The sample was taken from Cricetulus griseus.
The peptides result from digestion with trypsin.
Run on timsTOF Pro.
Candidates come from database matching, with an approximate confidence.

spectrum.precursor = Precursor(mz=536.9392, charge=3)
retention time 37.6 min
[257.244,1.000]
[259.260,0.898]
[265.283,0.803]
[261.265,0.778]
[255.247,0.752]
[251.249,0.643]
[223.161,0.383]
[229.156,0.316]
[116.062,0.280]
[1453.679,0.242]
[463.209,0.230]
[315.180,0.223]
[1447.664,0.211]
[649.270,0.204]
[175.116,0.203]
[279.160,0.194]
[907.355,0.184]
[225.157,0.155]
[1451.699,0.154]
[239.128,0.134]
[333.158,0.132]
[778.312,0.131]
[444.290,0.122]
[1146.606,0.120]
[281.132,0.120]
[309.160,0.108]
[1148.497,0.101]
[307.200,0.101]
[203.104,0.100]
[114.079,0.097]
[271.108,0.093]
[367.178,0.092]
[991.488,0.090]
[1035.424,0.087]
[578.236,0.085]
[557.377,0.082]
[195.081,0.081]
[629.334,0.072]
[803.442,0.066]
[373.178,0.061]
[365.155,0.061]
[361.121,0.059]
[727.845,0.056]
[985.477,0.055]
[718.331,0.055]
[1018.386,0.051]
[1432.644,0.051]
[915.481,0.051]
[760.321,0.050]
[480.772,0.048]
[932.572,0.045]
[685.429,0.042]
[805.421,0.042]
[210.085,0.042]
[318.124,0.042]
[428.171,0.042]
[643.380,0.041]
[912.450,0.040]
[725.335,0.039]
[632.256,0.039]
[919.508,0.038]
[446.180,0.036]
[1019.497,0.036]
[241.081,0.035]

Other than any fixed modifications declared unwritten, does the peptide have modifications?
Yes; a TMTpro tag on the N-terminus and carbamidomethylation on C9.

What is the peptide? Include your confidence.
1) [TMTpro]-RLQEEADQC[Carbamidomethyl]R [very high]

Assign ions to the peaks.
y1 = 175.116; y2-NH3 = 318.124; y3-NH3 = 446.180; y3 = 463.209; b5²⁺ = 480.772; b2-NH3 = 557.377; y4 = 578.236; y5-NH3 = 632.256; y5 = 649.270; b3-NH3 = 685.429; y6 = 778.312; y7 = 907.355; y8-NH3 = 1018.386; y8 = 1035.424; b7 = 1146.606; y9 = 1148.497

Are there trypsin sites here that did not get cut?
It contains 1, located after R1.

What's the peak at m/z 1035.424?
mz=1035.424; ion=y8; description=the last 8 residues (QEEADQCR), charge 1+

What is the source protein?
FYVE and coiled-coil domain-containing protein 1 (I79_015451, G3HWT7), residues 726 to 735; it is shared, with other genes numbering 2.

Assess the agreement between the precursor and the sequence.
Theoretical m/z = 536.9410, thus error = -3.3 ppm.